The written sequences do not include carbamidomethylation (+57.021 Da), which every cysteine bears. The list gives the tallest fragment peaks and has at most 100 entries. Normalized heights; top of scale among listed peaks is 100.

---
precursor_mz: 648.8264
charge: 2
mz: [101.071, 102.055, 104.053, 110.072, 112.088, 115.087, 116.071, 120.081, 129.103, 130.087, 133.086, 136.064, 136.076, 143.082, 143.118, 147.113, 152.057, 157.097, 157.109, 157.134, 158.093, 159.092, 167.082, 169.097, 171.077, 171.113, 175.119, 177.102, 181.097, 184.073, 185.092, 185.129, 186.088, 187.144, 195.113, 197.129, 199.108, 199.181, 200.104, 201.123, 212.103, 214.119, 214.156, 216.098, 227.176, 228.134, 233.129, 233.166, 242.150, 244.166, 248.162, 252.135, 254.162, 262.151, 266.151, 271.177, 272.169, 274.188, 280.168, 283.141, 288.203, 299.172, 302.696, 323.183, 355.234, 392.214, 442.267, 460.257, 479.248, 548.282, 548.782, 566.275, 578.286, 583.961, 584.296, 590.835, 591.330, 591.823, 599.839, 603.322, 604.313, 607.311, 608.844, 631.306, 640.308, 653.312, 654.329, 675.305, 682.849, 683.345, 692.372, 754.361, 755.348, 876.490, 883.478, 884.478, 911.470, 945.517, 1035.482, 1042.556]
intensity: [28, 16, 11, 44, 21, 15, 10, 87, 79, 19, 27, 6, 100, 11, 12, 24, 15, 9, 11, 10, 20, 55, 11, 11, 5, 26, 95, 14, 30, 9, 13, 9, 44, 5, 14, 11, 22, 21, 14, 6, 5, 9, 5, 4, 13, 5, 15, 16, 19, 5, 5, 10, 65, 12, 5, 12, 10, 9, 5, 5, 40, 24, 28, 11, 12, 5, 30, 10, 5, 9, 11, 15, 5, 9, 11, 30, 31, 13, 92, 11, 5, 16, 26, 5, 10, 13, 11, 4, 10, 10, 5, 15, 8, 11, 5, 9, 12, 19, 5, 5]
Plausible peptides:
1. RPS(ph)AIFQELR [very high]
Calculated mass: 1295.6387 Da | Matched intensity: 31% | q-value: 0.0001 | Taxon: Neurospora crassa | Measured neutral mass: 1295.638 Da | Order not shown by the fragments: R1-P2, A4-I5, F6-E8
Peak identities: {"101.071": "imm(Q)", "102.055": "imm(E)", "112.088": "imm(R-NH3)", "120.081": "imm(F)", "157.109": "y1-H2O", "158.093": "y1-NH3", "175.119": "y1", "254.162": "b2", "271.177": "y2-NH3", "288.203": "y2", "323.183": "b3-H3PO4", "460.257": "internal AIFQ", "599.839": "precursor-H3PO4++", "640.308": "precursor-NH3++", "692.372": "y5", "876.490": "y7", "911.470": "b8-H3PO4", "945.517": "y8-H3PO4"}

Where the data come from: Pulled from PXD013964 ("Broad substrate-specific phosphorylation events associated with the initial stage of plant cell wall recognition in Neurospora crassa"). Sample species: Neurospora crassa. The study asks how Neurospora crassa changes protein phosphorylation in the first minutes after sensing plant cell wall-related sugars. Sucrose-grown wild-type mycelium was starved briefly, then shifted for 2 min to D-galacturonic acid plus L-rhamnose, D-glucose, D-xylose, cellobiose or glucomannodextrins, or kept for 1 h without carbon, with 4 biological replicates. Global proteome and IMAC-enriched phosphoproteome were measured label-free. Recorded for this sample: strain: FGSC 2489; genotype: wild type; medium: Vogel's salts, pre-grown on 2% sucrose; treatment: glucomannodextrins; dose: 2 mM; time: 2 minute; extract: IMAC phosphopeptide enrichment. Protein digestion was performed with trypsin. Data acquired on Q Exactive.